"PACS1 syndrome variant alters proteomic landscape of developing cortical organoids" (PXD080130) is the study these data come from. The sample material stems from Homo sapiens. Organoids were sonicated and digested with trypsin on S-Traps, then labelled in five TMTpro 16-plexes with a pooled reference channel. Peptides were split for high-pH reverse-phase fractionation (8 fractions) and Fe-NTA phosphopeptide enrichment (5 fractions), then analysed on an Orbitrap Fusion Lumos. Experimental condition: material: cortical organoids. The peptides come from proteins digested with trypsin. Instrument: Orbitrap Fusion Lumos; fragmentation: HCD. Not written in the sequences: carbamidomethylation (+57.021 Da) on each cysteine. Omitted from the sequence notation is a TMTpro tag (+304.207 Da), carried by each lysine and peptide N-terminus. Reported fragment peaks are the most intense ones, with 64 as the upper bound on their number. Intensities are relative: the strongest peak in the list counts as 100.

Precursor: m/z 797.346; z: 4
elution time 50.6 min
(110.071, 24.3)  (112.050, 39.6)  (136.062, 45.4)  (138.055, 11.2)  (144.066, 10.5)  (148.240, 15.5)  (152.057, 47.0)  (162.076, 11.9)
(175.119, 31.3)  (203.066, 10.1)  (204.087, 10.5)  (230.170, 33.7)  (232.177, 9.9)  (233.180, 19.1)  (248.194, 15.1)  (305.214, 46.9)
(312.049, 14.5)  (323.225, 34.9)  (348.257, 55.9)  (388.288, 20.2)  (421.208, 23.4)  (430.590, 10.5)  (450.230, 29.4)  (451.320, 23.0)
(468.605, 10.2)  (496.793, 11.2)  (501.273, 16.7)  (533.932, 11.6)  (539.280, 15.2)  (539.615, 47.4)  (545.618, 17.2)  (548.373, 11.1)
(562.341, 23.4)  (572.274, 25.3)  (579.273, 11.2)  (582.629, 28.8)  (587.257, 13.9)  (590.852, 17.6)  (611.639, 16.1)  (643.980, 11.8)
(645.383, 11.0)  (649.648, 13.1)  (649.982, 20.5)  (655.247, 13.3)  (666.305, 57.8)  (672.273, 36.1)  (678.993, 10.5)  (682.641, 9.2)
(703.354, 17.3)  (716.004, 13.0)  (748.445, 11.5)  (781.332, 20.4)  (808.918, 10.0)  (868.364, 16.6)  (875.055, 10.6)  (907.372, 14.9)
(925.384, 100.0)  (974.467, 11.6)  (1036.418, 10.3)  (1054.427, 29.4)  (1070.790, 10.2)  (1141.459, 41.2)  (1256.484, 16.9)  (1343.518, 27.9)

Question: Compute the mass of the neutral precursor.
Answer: 3185.355 Da; that is (m/z − 1.00728) times 4.

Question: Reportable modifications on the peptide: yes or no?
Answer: Yes. Modification list: phosphorylation on S7.

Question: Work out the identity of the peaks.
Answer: y1 at 175.119 | y4 at 450.230 | y5 at 579.273 | y6 at 666.305 | y7 at 781.332 | y8 at 868.364 | y9 at 925.384 | y10 at 1054.427 | y11 at 1141.459 | y12 at 1256.484 | y13 at 1343.518 | b4^2 at 562.341 | b5^2 at 590.852 | b8^3 at 533.932 | b9^3 at 572.274 | b12^3 at 682.641 | y9-H2O at 907.372 | y10-H2O at 1036.418 | b9-H3PO4^2 at 808.918 | b12-H3PO4^2 at 974.467 | int(SD) at 203.066 | H immonium at 110.071 | cleaved tag at 305.214

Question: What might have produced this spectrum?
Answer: WKAEGHS[+79.9663]DDESDSEGSDSESTSR, 0.98